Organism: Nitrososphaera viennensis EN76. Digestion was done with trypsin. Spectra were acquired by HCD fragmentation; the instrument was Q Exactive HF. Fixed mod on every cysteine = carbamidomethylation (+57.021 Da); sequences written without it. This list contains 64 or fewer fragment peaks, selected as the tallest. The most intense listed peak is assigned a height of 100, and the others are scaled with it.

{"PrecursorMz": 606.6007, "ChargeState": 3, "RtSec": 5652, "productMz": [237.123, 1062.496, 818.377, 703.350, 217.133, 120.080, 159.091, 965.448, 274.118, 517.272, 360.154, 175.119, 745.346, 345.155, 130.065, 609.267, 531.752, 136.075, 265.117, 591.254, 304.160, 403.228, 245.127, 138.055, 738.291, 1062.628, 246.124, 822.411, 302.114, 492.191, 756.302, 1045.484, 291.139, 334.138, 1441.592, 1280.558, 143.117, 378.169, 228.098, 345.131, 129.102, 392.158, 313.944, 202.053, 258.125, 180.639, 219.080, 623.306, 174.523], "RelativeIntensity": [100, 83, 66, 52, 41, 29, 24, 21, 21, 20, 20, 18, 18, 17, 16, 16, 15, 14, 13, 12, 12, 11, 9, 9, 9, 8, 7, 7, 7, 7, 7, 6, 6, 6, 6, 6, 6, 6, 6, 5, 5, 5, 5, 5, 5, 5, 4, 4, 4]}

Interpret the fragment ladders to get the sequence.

The precursor m/z of 606.6007 at charge 3+ translates to a neutral mass of 1816.780 Da.

y ions in order from the C-terminus, measured from water plus a proton (19.018):
y1 175.119: +156.101 = R
y2 304.160: +129.041 = E
y3 403.228: +99.068 = V
y4 517.272: +114.044 = N
y5 703.350: +186.078 = W
y6 818.377: +115.027 = D
y7 965.448: +147.071 = F
y8 1062.496: +97.048 = P
y10 1280.558: +218.062 = a gap that may be A + M(+15.99), or M + S (this step gives no order)
Final y -> MH+: 537.23 = an unresolved gap

b ladder as read from the N-terminus, with a proton (1.007) as the base:
b2 265.117: +264.110 = a gap that may be T + Y (this step gives no order)
b(n) 609.267: +344.150 = an unresolved gap
b(n) 756.302: +147.035 = M(+15.99)

From b 265.117, y 1280.558 and the neutral mass: 273.12 = a gap that may be C(+57.02) + L/I, or S + W (this step gives no order)
From b 609.267, y 1280.558 and the neutral mass: 71.03 = A

Together the steps give <264.110><273.12>AM(+15.99)PFDWNVER, with each open stretch written as its mass.

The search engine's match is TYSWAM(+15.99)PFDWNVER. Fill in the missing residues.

264.110 Da is TY, whose residues add up to 264.111.
273.12 Da is SW, whose residues add up to 273.111.
Total: 1816.788 Da calculated, 1816.780 Da from the precursor.

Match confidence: confident, 99%
Ion assignments:
ion	m/z
y1	175.12
y2	304.16
y3	403.23
y4	517.27
y5	703.35
y6	818.38
y7	965.45
y8	1062.50
y8++	531.75
y10	1280.56
b2	265.12
b5	609.27
b6	756.30
b3-H2O	334.14
b5-H2O	591.25
b6-H2O	738.29
a2	237.12
int. PF-CO	217.13
int. AM(+15.99)	219.08
int. PF	245.13
int. SW-CO	246.12
int. WA	258.13
int. SW	274.12
int. DW	302.11
int. SWA	345.16
int. PFD	360.15
int. SWAM(+15.99)	492.19
immonium F	120.08
immonium Y	136.08
immonium W	159.09